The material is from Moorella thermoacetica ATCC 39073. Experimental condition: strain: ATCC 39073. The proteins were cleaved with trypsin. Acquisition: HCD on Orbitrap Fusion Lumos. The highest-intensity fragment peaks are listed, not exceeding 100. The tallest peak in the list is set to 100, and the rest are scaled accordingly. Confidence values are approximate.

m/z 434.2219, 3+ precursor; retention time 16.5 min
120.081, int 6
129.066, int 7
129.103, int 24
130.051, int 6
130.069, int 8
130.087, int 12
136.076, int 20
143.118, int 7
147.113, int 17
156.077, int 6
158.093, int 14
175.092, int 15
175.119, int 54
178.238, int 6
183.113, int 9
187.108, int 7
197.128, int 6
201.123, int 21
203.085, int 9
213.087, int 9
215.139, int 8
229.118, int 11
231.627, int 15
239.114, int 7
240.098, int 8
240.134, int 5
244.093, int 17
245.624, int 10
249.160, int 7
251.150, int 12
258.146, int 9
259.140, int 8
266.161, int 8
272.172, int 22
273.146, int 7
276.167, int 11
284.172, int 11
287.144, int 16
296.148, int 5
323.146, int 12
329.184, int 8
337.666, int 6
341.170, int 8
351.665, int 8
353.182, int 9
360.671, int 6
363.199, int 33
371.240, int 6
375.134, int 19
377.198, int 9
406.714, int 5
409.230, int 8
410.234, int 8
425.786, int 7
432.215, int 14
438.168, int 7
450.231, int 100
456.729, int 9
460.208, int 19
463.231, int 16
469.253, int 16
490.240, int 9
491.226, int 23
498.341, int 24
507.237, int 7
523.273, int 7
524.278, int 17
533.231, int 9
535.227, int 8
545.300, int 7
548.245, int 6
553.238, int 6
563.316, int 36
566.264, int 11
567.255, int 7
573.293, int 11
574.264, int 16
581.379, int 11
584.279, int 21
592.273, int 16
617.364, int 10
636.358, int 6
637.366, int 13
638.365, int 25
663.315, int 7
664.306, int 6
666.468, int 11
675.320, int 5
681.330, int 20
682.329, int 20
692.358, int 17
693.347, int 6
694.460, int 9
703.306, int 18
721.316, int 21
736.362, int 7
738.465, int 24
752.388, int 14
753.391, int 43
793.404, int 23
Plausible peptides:
1. QELHTEISSTR	0.99
Mods: none
Calculated monoisotopic mass: 1299.6419 Da
Precursor mass error: +1.5 ppm
Bond coverage: 7 of 10
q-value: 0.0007
Identified fragments: {"y1-17": 158.093, "y1": 175.119, "b2-18": 240.098, "b4-18^2+": 245.624, "y2-17": 259.140, "y2": 276.167, "b5-18^2+": 296.148, "b3-18": 353.182, "b6-18^2+": 360.671, "y3": 363.199, "y4": 450.231, "y8-18^2+": 456.729, "b4-18": 490.240, "b4-17": 491.226, "y5-18": 545.300, "y5": 563.316, "b5-17": 592.273, "y6": 692.358, "b6-17": 721.316, "y7": 793.404}
Likely co-fragmented peptide: GHQHLIGSVVQK/3 at m/z 434.91, with y1 147.113, b3 323.146, b4 460.208, b5 573.293, y6 617.364